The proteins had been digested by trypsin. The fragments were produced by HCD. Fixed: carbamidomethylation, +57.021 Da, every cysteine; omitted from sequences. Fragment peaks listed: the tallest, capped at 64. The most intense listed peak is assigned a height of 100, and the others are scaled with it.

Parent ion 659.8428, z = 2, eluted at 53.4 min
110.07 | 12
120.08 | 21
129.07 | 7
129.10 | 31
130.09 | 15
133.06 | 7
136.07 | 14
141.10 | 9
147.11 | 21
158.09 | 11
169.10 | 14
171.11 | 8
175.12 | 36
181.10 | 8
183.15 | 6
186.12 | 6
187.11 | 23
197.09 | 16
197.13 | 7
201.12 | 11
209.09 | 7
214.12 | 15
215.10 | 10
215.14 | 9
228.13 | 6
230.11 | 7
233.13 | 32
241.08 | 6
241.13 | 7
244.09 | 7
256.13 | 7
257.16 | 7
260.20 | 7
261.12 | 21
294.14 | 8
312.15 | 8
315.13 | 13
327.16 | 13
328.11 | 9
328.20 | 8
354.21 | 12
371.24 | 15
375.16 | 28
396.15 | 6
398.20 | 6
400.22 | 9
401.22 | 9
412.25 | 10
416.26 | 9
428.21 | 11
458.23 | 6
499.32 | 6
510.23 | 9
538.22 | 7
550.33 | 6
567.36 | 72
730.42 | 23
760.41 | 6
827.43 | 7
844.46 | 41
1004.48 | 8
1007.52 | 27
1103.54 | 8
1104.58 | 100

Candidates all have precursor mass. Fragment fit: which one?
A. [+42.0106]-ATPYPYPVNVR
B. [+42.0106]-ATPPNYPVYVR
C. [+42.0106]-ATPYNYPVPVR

Which one? C, [+42.0106]-ATPYNYPVPVR. Matched b and y fragment ions: 6 for A, 5 for B and 9 for C.

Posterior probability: 0.99
What each peak is: 175.12 -> y1+ +R, 371.24 -> y3+ +PV, 567.36 -> y5+ +PV, 730.42 -> y6+ +Y, 844.46 -> y7+ +N, 1007.52 -> y8+ +Y, 1104.58 -> y9+ +P, 215.10 -> b2+ +[+42.0106]-AT, 312.15 -> b3+ +P, 158.09 -> y1-NH3+, 257.16 -> y2-NH3+, 354.21 -> y3-NH3+, 550.33 -> y5-NH3+, 827.43 -> y7-NH3+, 197.09 -> b2-H2O+, 294.14 -> b3-H2O+, 187.11 -> a2+, 197.13 -> internal PV, 233.13 -> internal PY-CO, 261.12 -> internal PY, 375.16 -> internal PYN, 538.22 -> internal PYNY, 136.07 -> Imm-Y